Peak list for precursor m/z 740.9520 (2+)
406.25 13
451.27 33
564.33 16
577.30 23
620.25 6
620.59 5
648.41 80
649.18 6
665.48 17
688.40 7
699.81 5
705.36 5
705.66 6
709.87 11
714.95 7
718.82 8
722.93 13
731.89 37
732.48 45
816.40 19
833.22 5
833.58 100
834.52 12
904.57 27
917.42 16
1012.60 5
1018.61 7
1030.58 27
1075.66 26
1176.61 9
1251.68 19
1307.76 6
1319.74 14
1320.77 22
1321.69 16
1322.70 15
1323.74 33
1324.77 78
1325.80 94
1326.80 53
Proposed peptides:
1. (tmtpro)-TGNAPATLK(tmtpro) | 99%
Modified residues: a TMTpro tag on the N-terminus and a TMTpro tag on K9; Chemical formula: C53[13C]14H115N13[15N]4O19; Precursor mass error: -0.8 ppm; Intensity explained: 48%; Cleavages seen: 7 of 8; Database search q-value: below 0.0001; Protein match: Aminopeptidase Y (Arg, Lys, Leu preference) (KY5_6276c, A0A291QII5); Residues: 356-364; Order taken from the database: P5-A6
Marked peaks: 833.58 -> y5, 648.41 -> b4, 731.89 -> precursor-H2O++, 451.27 -> y1, 1030.58 -> b8, 904.57 -> y6, 1075.66 -> y8, 577.30 -> b3, 816.40 -> b6, 665.48 -> y3, 917.42 -> b7, 564.33 -> y2, 406.25 -> b1, 834.52 -> y5 isotope, 1018.61 -> y7, 1012.60 -> b8-H2O

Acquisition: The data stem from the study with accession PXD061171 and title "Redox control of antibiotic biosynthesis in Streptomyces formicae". The biological source of the sample is Streptomyces formicae. Experimental condition: material: whole-cell biomass; medium: SFM agar; time: 5 days growth. The protease here was trypsin. Acquired on Orbitrap Eclipse with CID. Fragment m/z values are accurate only to about 0.5.